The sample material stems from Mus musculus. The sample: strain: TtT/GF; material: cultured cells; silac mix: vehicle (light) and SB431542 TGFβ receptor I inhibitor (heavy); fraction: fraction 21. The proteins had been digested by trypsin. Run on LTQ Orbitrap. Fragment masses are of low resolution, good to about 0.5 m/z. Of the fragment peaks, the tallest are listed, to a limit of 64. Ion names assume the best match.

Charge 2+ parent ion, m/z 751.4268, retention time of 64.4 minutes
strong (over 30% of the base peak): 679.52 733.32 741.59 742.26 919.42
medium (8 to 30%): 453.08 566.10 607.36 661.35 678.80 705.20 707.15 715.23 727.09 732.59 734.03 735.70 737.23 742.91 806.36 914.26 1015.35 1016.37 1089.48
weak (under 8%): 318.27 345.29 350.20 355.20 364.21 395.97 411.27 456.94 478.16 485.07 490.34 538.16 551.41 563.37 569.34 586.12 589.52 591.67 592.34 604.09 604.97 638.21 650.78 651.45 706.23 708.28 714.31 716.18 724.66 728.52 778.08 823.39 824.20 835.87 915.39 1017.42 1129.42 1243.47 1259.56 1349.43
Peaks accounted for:
y3 +PNK[Label:13C(6)]: 364.21
y4 +N: 478.16
y5 +N: 592.34
y6 +L: 705.20
y7 +T: 806.36
y8 +L: 919.42
y10 +GI: 1089.48
y12 +GI: 1259.56
b13: 1349.43
y9-NH3: 1015.35
b4-NH3: 395.97
b5-NH3: 453.08
b6-NH3: 566.10
prec-H2O++: 742.26
Top hit: QNGIGILTLNNPNK[Label:13C(6)]
ID confidence: very strong, 99%
Theoretical neutral mass: 1500.8356 Da
Precursor error: +2.3 ppm
Intensity explained: 29%
Bonds covered: 9 of 13
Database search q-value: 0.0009
From protein: Ethylmalonyl-CoA decarboxylase (Echdc1, Q9D9V3)
Location: 76-89
Residues whose order the peaks leave open: Q1-N2, G3-I4, G5-I6, P12-N13